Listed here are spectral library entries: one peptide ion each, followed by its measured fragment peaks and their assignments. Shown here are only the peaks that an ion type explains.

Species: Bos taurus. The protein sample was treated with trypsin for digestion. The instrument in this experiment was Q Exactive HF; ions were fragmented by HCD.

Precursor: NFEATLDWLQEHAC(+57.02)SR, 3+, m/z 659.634
234.123 <100> (a2)
759.324 <49> (y6)
887.378 <47> (y7)
793.875 <45> (y13++)
758.353 <38> (y12++)
630.277 <38> (y5)
1000.465 <34> (y8)
262.118 <32> (b2)
593.775 <29> (y9++)
707.829 <28> (y11++)
493.220 <28> (y4)
391.161 <28> (b3)
651.293 <26> (y10++)
175.118 <26> (y1)
215.139 <25> (internal-TL)
187.144 <22> (internal-TL-CO)
197.128 <20> (internal-TL-H2O)
1301.565 <20> (y10)
1186.545 <17> (y9)
849.390 <16> (y14-H2O++)
245.091 <15> (b2-NH3)
422.180 <14> (y3)
Assignment confidence: firm, 99%

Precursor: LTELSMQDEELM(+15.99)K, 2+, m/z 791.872
1126.476 <100> (y9)
326.171 <71> (b3-H2O)
197.128 <60> (b2-H2O)
344.182 <49> (b3)
215.139 <49> (b2)
1039.441 <48> (y8)
908.411 <33> (y7)
187.145 <30> (a2)
1062.471 <30> (y9-CH4SO)
780.345 <29> (y6)
407.233 <20> (y3)
1239.555 <20> (y10)
665.318 <20> (y5)
294.148 <19> (y2)
1368.599 <17> (y11)
231.098 <17> (internal-TE)
147.113 <15> (y1)
457.265 <15> (b4)
844.408 <14> (y7-CH4SO)
1108.470 <11> (y9-H2O)
891.390 <10> (y7-NH3)
243.133 <9> (internal-EL)
Assignment confidence: firm, 99%